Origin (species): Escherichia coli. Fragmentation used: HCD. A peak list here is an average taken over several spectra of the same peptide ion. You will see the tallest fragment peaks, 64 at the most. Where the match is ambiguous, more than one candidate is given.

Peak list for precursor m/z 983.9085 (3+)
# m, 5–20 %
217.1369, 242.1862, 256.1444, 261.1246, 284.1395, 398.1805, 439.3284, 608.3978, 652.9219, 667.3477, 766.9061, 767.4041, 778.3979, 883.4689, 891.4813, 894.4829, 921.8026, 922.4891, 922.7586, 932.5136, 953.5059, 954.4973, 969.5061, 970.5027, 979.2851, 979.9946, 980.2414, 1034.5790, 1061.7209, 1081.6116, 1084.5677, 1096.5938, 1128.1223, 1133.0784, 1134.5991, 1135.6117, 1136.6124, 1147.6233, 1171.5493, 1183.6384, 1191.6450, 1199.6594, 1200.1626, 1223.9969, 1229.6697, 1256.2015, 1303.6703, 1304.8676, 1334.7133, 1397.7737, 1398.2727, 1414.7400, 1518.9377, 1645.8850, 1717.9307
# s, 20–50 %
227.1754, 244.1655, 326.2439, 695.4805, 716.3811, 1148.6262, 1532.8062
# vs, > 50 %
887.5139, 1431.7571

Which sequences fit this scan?
- LIVIKQPIGVTAAITPWNFPAAMITRK, probability 99%

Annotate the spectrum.
887.51 is y8, 1034.58 is y9 +F, 1148.63 is y10 +N, 1334.71 is y11 +W, 1431.76 is y12 +P, 716.38 is y12(2+), 1532.81 is y13 +T, 766.91 is y13(2+), 1645.89 is y14 +I, 894.48 is y16(2+) +AA, 1128.12 is y21(2+), 1256.20 is y23(2+) +KQ, 227.18 is b2 +LI, 326.24 is b3 +V, 439.33 is b4 +I, 695.48 is b6 +KQ, 652.92 is b13(2+), 1414.74 is y12-NH3, 1183.64 is y22-NH3(2+), 608.40 is b12-H2O(2+), 242.19 is int. IK, 256.14 is int. PW-CO, 284.14 is int. PW, 398.18 is int. PWN, 767.40 is y13(2+)+i

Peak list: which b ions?
b2, b3, b4, b6 and b13.

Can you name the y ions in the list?
y8, y9, y10, y11, y12, y13, y14, y16, y21 and y23.

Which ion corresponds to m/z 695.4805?
m/z 695.4805 = b6; the first 6 residues (LIVIKQ), charge 1+.

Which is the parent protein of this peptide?
Succinate-semialdehyde dehydrogenase [NADP(+)] GabD (gabD, P25526), residues 140 to 166.